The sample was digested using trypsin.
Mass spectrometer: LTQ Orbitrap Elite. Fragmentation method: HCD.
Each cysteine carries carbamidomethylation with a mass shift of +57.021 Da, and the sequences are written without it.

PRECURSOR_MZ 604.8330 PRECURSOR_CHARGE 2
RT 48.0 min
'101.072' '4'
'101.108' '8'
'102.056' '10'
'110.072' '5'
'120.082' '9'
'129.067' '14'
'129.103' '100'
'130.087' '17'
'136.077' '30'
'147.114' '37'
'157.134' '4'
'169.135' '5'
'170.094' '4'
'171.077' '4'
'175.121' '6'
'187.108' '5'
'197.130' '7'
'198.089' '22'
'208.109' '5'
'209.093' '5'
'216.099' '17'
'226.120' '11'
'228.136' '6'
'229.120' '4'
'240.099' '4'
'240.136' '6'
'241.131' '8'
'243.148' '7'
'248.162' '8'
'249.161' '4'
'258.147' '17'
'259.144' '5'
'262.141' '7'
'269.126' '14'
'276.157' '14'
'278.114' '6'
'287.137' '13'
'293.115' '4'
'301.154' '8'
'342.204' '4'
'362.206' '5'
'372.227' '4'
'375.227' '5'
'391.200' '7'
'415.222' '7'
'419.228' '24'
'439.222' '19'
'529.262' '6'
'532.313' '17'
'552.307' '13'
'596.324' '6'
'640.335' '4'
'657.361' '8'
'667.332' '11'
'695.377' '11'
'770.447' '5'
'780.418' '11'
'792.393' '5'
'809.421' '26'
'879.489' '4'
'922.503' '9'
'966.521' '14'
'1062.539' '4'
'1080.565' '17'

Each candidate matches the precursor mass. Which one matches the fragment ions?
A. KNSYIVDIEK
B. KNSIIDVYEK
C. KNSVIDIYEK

Result: C, KNSVIDIYEK.

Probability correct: 99%
Fragment ions: a1 (101.11); immonium E (102.06); y1-H2O (129.10); y1-NH3 (130.09); immonium Y (136.08); y1 (147.11); b2-NH3 (226.12); b2 (243.15); y2-H2O (258.15); y2 (276.16); internal NSV (301.15); internal IDI (342.20); internal SVID (415.22); y3 (439.22); y4 (552.31); p-NH3²⁺ (596.32); b6-NH3 (640.34); b6 (657.36); y5 (667.33); b7 (770.45); y6 (780.42); y7 (879.49); y8 (966.52); y9 (1080.57)
Probably co-isolated: AGSAINYIGNTK, 2+, precursor 604.82. Ions: b2 (129.07); b3 (216.10); y2 (248.16); b4 (287.14); y3 (362.21); y4 (419.23); y5 (532.31); y6 (695.38); y7 (809.42); y8 (922.50)